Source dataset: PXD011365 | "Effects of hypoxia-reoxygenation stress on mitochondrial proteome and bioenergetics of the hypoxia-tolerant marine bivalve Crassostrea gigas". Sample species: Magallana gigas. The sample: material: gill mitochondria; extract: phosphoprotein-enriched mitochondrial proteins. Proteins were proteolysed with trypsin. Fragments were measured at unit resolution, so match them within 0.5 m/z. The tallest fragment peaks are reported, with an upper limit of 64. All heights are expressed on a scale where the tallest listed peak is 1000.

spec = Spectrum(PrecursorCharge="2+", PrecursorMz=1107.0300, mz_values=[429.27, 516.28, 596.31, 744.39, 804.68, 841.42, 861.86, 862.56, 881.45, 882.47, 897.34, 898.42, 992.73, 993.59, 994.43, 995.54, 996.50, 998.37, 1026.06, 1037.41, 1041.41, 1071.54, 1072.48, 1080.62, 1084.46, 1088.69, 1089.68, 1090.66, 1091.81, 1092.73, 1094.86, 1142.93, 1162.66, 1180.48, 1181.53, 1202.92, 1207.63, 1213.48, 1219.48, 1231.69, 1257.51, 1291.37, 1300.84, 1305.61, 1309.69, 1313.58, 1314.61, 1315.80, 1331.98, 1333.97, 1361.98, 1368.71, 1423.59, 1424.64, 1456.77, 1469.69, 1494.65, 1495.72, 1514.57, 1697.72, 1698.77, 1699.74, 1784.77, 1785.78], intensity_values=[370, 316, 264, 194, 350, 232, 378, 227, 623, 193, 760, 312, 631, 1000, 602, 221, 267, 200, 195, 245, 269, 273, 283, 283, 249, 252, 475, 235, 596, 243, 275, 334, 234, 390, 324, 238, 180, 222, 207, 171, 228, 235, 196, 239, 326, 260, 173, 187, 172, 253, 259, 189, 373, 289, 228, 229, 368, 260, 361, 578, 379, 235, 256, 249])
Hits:
  LDFDDLANEWLHEVSPNAK 99%
PTMs: none
Mass error: +0.8 ppm
Explained intensity: 42%
Bond coverage: 13 of 18
Observed mass: 2212.045 Da
Order not shown by the fragments: L1-D2, F3-D4, E13-V14, P16-N17, A18-K19
Peak identities: y4+ (429.27), y5+ +S (516.28), y7+ +EV (744.39), y8+ +H (881.45), y9+ +L (994.43), y10+ +W (1180.48), y11+ +E (1309.69), y12+ +N (1423.59), y13+ +A (1494.65), y14++ +L (804.68), y15++ +D (861.86), y17++ +FD (992.73), b10+ (1219.48), b12+ +LH (1469.69), b14+ +EV (1697.72), b15+ +S (1784.77), b17++ +PN (998.37), y8+ 13C (882.47), y9+ 13C (995.54), y10+ 13C (1181.53), y12+ 13C (1424.64), y13+ 13C (1495.72), b14+ 13C (1698.77), b15+ 13C (1785.78)